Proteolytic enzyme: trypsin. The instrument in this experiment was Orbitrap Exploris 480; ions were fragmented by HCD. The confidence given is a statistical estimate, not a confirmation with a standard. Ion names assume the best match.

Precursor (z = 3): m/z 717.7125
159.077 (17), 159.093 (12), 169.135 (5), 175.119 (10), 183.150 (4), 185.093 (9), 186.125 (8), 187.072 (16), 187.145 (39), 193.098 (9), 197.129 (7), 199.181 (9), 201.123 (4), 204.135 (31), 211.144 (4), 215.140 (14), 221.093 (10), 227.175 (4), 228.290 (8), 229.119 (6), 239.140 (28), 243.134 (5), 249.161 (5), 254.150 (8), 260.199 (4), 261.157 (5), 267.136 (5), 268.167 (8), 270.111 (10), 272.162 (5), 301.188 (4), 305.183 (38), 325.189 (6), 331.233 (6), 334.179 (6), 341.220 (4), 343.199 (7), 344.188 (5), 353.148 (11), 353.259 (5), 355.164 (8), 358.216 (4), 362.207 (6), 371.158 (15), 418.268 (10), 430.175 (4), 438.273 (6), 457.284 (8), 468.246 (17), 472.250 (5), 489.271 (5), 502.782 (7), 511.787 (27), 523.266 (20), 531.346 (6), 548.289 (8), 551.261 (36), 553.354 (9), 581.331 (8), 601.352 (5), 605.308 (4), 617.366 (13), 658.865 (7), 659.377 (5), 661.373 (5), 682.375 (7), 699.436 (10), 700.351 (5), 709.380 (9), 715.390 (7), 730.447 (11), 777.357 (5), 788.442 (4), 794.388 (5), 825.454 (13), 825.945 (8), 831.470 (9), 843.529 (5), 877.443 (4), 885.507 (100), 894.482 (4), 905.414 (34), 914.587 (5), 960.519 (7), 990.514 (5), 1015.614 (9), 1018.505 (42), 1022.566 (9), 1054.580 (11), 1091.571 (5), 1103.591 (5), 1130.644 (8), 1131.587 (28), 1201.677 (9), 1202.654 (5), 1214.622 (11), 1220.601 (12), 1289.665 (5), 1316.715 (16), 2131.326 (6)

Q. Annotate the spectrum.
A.
mz,ion
260.199,y2
489.271,y4
617.366,y5
730.447,y6
843.529,y7
1015.614,y9
1130.644,y10
1201.677,y11
601.352,y11 2+
1316.715,y12
658.865,y12 2+
715.390,y13 2+
825.454,y15 2+
187.072,b2
270.111,b3-H2O
371.158,b4-H2O
159.077,a2

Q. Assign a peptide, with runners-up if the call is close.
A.
- DATTLGYIDADTALIKDNLK (prob. 0.99)

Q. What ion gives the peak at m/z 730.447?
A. The annotation at m/z 730.447 is y6, which stands for the last 6 residues (IKDNLK), charge 1+.